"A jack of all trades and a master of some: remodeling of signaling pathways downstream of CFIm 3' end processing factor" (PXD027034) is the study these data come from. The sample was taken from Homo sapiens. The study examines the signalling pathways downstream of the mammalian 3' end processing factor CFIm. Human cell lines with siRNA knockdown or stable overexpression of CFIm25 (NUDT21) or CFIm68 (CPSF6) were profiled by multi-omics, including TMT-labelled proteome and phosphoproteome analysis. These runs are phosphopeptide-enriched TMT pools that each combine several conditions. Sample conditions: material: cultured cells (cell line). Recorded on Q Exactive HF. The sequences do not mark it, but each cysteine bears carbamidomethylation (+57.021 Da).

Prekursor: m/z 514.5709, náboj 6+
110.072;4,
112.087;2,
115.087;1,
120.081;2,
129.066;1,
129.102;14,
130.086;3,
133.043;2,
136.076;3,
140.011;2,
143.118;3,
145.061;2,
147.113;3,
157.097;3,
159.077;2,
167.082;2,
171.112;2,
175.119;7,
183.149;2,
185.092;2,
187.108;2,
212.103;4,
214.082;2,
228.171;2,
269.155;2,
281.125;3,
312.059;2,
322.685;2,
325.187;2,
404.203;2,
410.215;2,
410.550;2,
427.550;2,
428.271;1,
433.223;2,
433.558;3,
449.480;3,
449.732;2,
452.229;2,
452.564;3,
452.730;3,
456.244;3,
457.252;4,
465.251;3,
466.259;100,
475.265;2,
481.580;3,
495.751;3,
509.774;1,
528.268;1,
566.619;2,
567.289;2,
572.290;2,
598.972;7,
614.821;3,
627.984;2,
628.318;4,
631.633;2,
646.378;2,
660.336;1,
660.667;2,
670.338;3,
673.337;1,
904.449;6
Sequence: none found
Neutral mass: 3081.382 Da